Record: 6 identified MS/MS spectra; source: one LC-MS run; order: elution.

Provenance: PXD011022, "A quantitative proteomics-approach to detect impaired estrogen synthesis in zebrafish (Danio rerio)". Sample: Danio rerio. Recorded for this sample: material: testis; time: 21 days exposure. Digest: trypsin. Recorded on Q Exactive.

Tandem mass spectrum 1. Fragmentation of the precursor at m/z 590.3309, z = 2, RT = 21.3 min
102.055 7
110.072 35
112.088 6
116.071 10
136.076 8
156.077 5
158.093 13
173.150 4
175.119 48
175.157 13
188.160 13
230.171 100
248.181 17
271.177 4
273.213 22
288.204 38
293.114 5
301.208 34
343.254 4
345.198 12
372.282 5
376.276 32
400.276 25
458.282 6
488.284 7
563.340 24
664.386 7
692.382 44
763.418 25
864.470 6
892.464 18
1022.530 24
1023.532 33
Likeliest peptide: (tmt)-AVYEAELR
Posterior probability: 0.99
Molecular formula: C50[13C]4H87N12[15N]O16
Protein's organism: Danio rerio
Marked peaks: {"imm E": 102.055, "imm R-NH3": 112.088, "imm Y": 136.076, "y(1)-NH3": 158.093, "y(1)": 175.119, "whole tag": 230.171, "y(2)-NH3": 271.177, "a(1)": 273.213, "y(2)": 288.204, "int YE": 293.114, "b(1)": 301.208, "a(2)": 372.282, "b(2)": 400.276, "y(4)": 488.284, "b(3)": 563.340, "a(4)": 664.386, "b(4)": 692.382, "b(5)": 763.418, "a(6)": 864.470, "b(6)": 892.464}

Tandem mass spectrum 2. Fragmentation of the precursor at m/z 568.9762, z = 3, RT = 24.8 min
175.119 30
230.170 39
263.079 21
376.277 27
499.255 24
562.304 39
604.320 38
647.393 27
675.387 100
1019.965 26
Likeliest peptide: (tmt)-STGSIVAQQPFGGAR
Posterior probability: 0.90
Molecular formula: C71[13C]4H122N21[15N]O23
Protein's organism: Danio rerio
Marked peaks: {"y(1)": 175.119, "whole tag": 230.170, "b(4)": 562.304, "y(6)": 604.320, "a(5)": 647.393, "b(5)": 675.387}

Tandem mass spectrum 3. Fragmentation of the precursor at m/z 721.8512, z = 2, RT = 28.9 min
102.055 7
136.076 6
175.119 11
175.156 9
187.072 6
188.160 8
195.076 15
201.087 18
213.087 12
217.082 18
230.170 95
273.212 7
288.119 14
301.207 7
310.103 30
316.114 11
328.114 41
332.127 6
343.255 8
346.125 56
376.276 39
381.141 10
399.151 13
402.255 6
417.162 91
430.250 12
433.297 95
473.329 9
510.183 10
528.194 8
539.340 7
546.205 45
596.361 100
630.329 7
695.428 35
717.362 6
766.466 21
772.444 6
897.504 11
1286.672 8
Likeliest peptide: (ac)-STDAEMAVYGK(tmt)
Posterior probability: 0.99
Molecular formula: C59[13C]4H100N13[15N]O22S
Marked peaks: {"a(1)": 102.055, "imm Y": 136.076, "int DA": 187.072, "int AE": 201.087, "b(2)-H2O": 213.087, "int TD": 217.082, "whole tag": 230.170, "int TDA": 288.119, "int DAE": 316.114, "b(3)-H2O": 328.114, "int AEM": 332.127, "b(3)": 346.125, "y(1)": 376.276, "b(4)-H2O": 399.151, "b(4)": 417.162, "y(2)": 433.297, "b(5)-H2O": 528.194, "b(5)": 546.205, "y(3)": 596.361, "y(4)": 695.428, "y(5)": 766.466, "y(6)": 897.504}

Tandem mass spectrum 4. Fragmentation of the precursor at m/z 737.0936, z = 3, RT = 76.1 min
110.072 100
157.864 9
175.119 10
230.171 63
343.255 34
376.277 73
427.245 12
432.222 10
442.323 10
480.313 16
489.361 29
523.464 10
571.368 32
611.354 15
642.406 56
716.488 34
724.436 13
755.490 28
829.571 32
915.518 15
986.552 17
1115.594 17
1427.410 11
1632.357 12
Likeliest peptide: (tmt)-LVEALC(cam)AEHQINLIK(tmt)
Posterior probability: 0.99
Molecular formula: C93[13C]8H171N23[15N]2O27S
Protein's organism: Danio rerio
Marked peaks: {"imm H": 110.072, "whole tag": 230.171, "b(1)": 343.255, "y(1)": 376.277, "b(2)": 442.323, "y(2)": 489.361, "b(3)": 571.368, "b(4)": 642.406, "y(4)": 716.488, "b(5)": 755.490, "y(5)": 829.571, "b(6)": 915.518, "b(7)": 986.552, "b(8)": 1115.594}

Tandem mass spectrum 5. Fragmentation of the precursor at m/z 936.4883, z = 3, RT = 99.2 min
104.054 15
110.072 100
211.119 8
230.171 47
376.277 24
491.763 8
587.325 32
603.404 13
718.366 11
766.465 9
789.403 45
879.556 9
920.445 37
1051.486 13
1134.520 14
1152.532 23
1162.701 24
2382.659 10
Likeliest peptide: (tmt)-IEDMAMMTHLNEPSVLYNLK(tmt)
Posterior probability: 0.99
Molecular formula: C118[13C]8H205N27[15N]2O36S3
Marked peaks: {"imm M": 104.054, "imm H": 110.072, "whole tag": 230.171, "y(1)": 376.277, "b(3)": 587.325, "y(3)": 603.404, "b(4)": 718.366, "y(4)": 766.465, "b(5)": 789.403, "y(5)": 879.556, "b(6)": 920.445, "b(7)": 1051.486, "b(8)-H2O": 1134.520, "b(8)": 1152.532, "y(8)": 1162.701}

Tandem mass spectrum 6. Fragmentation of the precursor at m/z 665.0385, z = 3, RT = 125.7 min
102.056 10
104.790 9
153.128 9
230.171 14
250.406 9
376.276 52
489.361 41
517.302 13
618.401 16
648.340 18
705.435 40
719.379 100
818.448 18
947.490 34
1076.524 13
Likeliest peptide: (tmt)-GVMMAVEEVISELK(tmt)
Posterior probability: 0.99
Molecular formula: C82[13C]8H155N17[15N]2O26S2
Protein's organism: Danio rerio
Marked peaks: {"imm E": 102.056, "whole tag": 230.171, "y(1)": 376.276, "y(2)": 489.361, "b(3)": 517.302, "y(3)": 618.401, "b(4)": 648.340, "y(4)": 705.435, "b(5)": 719.379, "b(6)": 818.448, "b(7)": 947.490, "b(8)": 1076.524}